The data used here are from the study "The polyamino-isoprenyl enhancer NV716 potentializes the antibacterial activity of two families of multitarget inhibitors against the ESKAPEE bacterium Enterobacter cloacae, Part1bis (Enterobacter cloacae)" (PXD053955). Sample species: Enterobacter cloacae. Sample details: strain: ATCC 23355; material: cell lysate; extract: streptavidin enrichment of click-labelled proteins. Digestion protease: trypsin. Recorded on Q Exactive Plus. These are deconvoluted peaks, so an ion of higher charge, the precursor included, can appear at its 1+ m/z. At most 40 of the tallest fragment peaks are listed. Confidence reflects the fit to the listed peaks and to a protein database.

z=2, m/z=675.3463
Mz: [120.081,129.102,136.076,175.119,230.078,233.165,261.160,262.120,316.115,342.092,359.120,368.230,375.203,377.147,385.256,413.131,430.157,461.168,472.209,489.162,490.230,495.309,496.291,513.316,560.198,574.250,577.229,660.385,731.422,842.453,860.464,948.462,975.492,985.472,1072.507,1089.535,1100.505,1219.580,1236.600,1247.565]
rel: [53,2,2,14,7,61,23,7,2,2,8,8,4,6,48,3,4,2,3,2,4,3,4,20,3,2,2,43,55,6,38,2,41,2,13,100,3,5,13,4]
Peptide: LFNDEAFQPLR (prob. 0.99)
Modified residues: none | Monoisotopic mass: 1348.6776 Da | Precursor error: +0.4 ppm | Share of listed intensity explained: 94% | Bond coverage: 9 of 10 | Measured neutral mass: 1348.678 Da | Order not fixed by the main ion series: P9-L10
Assigned peaks: F immonium (120.081), y1 (175.119), internal-ND (230.078), a2 (233.165), b2 (261.160), internal-FN (262.120), internal-DEA (316.115), internal-NDE (359.120), y3-NH3 (368.230), b3 (375.203), internal-FND (377.147), y3 (385.256), internal-NDEA (430.157), b4 (490.230), y4-NH3 (496.291), y4 (513.316), y5 (660.385), y6 (731.422), y7-H2O (842.453), y7 (860.464), y8 (975.492), y9-NH3 (1072.507), y9 (1089.535), y10-NH3 (1219.580), y10 (1236.600)